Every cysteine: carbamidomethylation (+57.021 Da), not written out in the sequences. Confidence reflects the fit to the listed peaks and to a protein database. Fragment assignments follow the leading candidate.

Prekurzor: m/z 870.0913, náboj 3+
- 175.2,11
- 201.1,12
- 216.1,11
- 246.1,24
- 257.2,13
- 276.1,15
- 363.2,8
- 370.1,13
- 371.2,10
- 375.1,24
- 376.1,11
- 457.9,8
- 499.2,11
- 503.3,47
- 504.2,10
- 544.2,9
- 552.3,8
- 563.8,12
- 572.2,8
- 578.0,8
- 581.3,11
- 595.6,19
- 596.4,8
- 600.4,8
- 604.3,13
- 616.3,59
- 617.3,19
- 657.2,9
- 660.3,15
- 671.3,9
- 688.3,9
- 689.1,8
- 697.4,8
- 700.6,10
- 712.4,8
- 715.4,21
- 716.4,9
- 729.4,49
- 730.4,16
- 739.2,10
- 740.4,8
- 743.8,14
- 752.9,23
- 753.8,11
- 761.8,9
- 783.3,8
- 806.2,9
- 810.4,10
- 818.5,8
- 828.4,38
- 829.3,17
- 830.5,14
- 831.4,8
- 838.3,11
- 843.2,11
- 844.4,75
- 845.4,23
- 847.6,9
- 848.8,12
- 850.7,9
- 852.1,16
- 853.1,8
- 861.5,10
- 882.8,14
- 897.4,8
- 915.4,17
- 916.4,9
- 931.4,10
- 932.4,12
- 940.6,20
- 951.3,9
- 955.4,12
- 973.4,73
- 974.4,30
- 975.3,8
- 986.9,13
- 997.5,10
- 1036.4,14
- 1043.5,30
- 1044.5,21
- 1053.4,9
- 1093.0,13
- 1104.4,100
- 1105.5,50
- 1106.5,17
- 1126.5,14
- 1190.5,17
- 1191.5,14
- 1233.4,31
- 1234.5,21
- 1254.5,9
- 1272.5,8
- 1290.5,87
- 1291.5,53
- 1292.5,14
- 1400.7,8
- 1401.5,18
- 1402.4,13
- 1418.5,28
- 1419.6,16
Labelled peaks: y1 +R (175.2), y2 +A (246.1), y3 +E (375.1), y4 +Q (503.3), y5 +L (616.3), y6 +I (729.4), y7 +D (844.4), y8 +E (973.4), y9 +M (1104.4), y10 +E (1233.4), y11 +G (1290.5), y12 +Q (1418.5), y13^2 +M(+15.99) (783.3), b2 +KK (257.2), b3 +L (370.1), b4 +E (499.2), b5 +T (600.4), b6 +D (715.4), b7 +I (828.4), b8 +S (915.4), b9 +Q (1043.5), b10 +M(+15.99) (1190.5), b11^2 +Q (660.3), b12^2 +G (688.3), b13^2 +E (752.9), b14^2 +M (818.5), b16^2 +ED (940.6), b18^2 +IL (1053.4), b7-H2O (810.4), y4+i (504.2), y5+i (617.3), b6+i (716.4), y6+i (730.4), b7+i (829.3), y7+i (845.4), b8+i (916.4), y8+i (974.4), b9+i (1044.5), y9+i (1105.5), b10+i (1191.5), y10+i (1234.5), y11+i (1291.5), y12+i (1419.6)
Sequences that fit:
1. KKLETDISQM(+15.99)QGEMEDILQEAR 0.99
PTMs: oxidation on M10; Molecular formula: C107H182N30O41S2; Calculated monoisotopic mass: 2607.2520 Da; Precursor mass error: +0.0 ppm; Intensity explained: 66%; Bonds covered: 20 of 21; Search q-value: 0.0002; From protein: Myosin-2 (MYH2, Q9UKX2); Location: 1734-1755; Species: Homo sapiens; Observed mass: 2607.252 Da

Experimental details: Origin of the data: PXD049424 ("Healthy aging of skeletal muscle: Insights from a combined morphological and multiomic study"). The sample was taken from Homo sapiens. Sample conditions: material: skeletal muscle biopsy; clinical group: healthy (no neuromuscular disorder); extract: whole tissue protein lysate, tryptic digest. enzyme=trypsin. For these measurements the instrument was Orbitrap Fusion Lumos and fragmentation was done by HCD. Fragments were measured at unit resolution, so match them within 0.5 m/z.